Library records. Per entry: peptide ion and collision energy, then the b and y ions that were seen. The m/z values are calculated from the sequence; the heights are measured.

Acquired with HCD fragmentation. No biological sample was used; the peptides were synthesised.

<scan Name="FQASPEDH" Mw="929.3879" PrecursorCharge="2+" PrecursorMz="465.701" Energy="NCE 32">
<mz_values>156.077 249.103 271.104 276.134 292.619 347.171 400.146 497.199 584.231 655.268 783.327</mz_values>
<intensity_values>52 13 51 49 5 9 9 100 32 64 3</intensity_values>
<label>"y_1" "y_4^2" "y_2" "b_2" "y_5^2" "b_3" "y_3" "y_4" "y_5" "y_6" "y_7"</label>
</scan>

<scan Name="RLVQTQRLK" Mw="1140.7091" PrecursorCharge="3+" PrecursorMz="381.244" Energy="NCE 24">
<mz_values>147.113 249.163 270.192 323.206 369.261 387.235 416.298 441.767 497.319 498.309 544.357 598.367 645.404 872.531</mz_values>
<intensity_values>41 19 41 19 100 10 24 66 49 76 53 12 79 7</intensity_values>
<label>"y_1" "b_4^2" "b_2" "y_5^2" "b_3" "y_6^2" "y_3" "b_7^2" "b_4" "b_8^2" "y_4" "b_5" "y_5" "y_7"</label>
</scan>

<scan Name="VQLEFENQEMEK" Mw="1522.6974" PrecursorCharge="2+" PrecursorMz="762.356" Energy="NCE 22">
<mz_values>147.113 228.134 276.155 341.218 407.196 470.261 527.729 536.238 617.329 648.792 664.297 712.822 746.372 778.340 860.415 907.383 988.473 1054.451 1117.516 1183.494 1248.557 1296.578 1377.599</mz_values>
<intensity_values>5 85 6 23 6 17 3 6 7 16 4 16 4 17 2 23 3 46 3 45 3 100 4</intensity_values>
<label>"y_1" "b_2" "y_2" "b_3" "y_3" "b_4" "y_8^2" "y_4" "b_5" "y_10^2" "y_5" "y_11^2" "b_6" "y_6" "b_7" "y_7" "b_8" "y_8" "b_9" "y_9" "b_10" "y_10" "b_11"</label>
</scan>

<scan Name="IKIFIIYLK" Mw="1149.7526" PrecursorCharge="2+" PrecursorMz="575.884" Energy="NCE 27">
<mz_values>147.113 242.186 260.197 355.270 423.260 519.341 536.344 649.428 796.497 891.570 909.581</mz_values>
<intensity_values>16 41 9 12 7 38 9 10 48 7 100</intensity_values>
<label>"y_1" "b_2" "y_2" "b_3" "y_3" "y_8^2" "y_4" "y_5" "y_6" "b_7" "y_7"</label>
</scan>

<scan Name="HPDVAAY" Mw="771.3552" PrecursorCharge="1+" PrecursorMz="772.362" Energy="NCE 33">
<mz_values>182.081 235.119 253.118 324.155 350.146 449.214 520.251 591.289 635.304</mz_values>
<intensity_values>2 100 3 3 12 26 16 19 16</intensity_values>
<label>"y_1" "b_2" "y_2" "y_3" "b_3" "b_4" "b_5" "b_6" "y_6"</label>
</scan>

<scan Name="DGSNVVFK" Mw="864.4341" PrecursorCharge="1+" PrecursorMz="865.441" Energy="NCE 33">
<mz_values>147.113 173.056 260.088 294.181 374.131 393.250 473.199 492.318 572.267 606.361 693.393 719.336 750.414</mz_values>
<intensity_values>14 5 6 35 42 37 100 8 21 3 3 5 12</intensity_values>
<label>"y_1" "b_2" "b_3" "y_2" "b_4" "y_3" "b_5" "y_4" "b_6" "y_5" "y_6" "b_7" "y_7"</label>
</scan>

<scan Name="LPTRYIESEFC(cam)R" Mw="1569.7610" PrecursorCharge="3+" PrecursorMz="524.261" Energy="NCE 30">
<mz_values>175.119 211.144 316.182 335.150 437.245 482.218 611.261 631.356 680.819 698.293 729.346 744.440 827.335 873.483</mz_values>
<intensity_values>3 12 3 3 2 11 4 4 25 13 100 2 8 3</intensity_values>
<label>"y_1" "b_2" "b_5^2" "y_2" "b_7^2" "y_3" "y_4" "b_5" "y_10^2" "y_5" "y_11^2" "b_6" "y_6" "b_7"</label>
</scan>

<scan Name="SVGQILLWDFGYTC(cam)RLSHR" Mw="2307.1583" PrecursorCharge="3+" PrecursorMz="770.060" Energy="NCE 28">
<mz_values>175.119 187.108 372.188 485.272 575.283 648.817 706.330 799.370 855.912 912.454 968.996 1033.025 1061.536</mz_values>
<intensity_values>8 17 9 6 3 17 18 50 60 100 56 6 74</intensity_values>
<label>"y_1" "b_2" "b_4" "b_5" "y_9^2" "y_10^2" "y_11^2" "y_12^2" "y_13^2" "y_14^2" "y_15^2" "y_16^2" "y_17^2"</label>
</scan>

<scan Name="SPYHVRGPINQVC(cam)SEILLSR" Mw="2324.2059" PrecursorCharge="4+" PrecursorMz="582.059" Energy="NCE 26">
<mz_values>175.119 185.092 244.663 262.151 301.205 374.533 375.235 417.219 450.242 485.214 488.319 489.258 503.586 504.275 532.596 561.296 575.611 581.317 584.283 601.403 625.325 674.860 730.446 740.384 754.875 798.391 817.478 862.912 919.454 975.996 977.508</mz_values>
<intensity_values>7 1 9 22 6 4 68 14 5 2 100 4 2 6 1 19 3 13 2 56 99 61 14 3 34 17 30 95 32 3 26</intensity_values>
<label>"y_1" "b_2" "y_4^2" "y_2" "y_5^2" "b_10^3" "y_3" "b_11^3" "b_12^3" "b_4" "y_4" "y_8^2" "b_13^3" "b_9^2" "b_14^3" "b_10^2" "b_15^3" "y_15^3" "b_5" "y_5" "b_11^2" "b_12^2" "y_6" "b_6" "b_13^2" "b_14^2" "y_7" "b_15^2" "b_16^2" "b_17^2" "y_8"</label>
</scan>

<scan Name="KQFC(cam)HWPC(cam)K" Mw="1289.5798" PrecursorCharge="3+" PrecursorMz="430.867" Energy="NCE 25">
<mz_values>147.113 295.641 307.143 351.163 364.171 404.196 444.203 517.720 572.744 581.750 590.276 701.319 727.334 887.398</mz_values>
<intensity_values>17 4 14 12 11 100 15 20 34 24 36 40 3 8</intensity_values>
<label>"y_1" "y_4^2" "y_2" "b_5^2" "y_5^2" "y_3" "b_6^2" "y_7^2" "b_8^2" "y_8^2" "y_4" "b_5" "y_5" "b_6"</label>
</scan>

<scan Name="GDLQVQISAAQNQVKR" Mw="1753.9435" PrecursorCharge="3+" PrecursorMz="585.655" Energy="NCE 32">
<mz_values>173.056 175.119 286.140 303.214 386.725 402.282 414.198 422.243 457.762 501.278 513.267 530.341 557.820 621.849 641.325 644.384 671.383 735.413 754.409 772.442 791.955 843.480 914.517 1001.549 1114.633 1242.691</mz_values>
<intensity_values>9 20 31 12 4 8 15 12 19 72 9 7 60 64 2 25 100 29 2 27 6 35 29 84 34 8</intensity_values>
<label>"b_2" "y_1" "b_3" "y_2" "y_6^2" "y_3" "b_4" "y_7^2" "y_8^2" "y_9^2" "b_5" "y_4" "y_10^2" "y_11^2" "b_6" "y_5" "y_12^2" "y_13^2" "b_7" "y_6" "y_14^2" "y_7" "y_8" "y_9" "y_10" "y_11"</label>
</scan>